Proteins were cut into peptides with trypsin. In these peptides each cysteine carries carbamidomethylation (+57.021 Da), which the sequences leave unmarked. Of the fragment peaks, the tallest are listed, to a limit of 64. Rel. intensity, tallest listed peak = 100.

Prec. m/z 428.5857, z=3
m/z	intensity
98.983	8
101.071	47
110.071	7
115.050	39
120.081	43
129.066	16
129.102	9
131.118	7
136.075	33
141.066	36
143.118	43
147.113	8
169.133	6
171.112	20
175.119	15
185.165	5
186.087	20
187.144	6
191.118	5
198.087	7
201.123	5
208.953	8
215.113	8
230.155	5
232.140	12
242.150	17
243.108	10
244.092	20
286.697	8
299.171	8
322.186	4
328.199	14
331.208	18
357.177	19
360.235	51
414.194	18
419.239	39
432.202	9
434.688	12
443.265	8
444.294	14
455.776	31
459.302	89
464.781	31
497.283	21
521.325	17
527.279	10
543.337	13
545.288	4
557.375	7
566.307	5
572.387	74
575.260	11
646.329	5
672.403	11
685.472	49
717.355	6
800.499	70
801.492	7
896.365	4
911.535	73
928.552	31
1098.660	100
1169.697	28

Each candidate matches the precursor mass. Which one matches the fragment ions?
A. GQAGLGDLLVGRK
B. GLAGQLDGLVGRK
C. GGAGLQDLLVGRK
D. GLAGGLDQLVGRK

Answer: C, GGAGLQDLLVGRK. Ion types: b and y; matched: 10 for A, 9 for B, 16 for C and 11 for D.

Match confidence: confident, 99%
Fragment matches: {"1098.660": "y10", "459.302": "y4", "572.387": "y5", "911.535": "y8-NH3", "800.499": "y7", "360.235": "y3", "685.472": "y6", "101.071": "Imm-Q", "143.118": "internal GL-CO", "115.050": "b2", "455.776": "y8-H2O(2+)", "928.552": "y8", "464.781": "y8(2+)", "1169.697": "y11", "186.087": "b3", "171.112": "internal GL", "244.092": "internal QD", "357.177": "internal LQD", "414.194": "internal GLQD", "521.325": "y9(2+)", "242.150": "internal LQ", "129.066": "internal GA", "243.108": "b4", "129.102": "y1-H2O", "286.697": "y5(2+)", "147.113": "y1", "215.113": "a4", "299.171": "internal GLQ", "230.155": "y4(2+)"}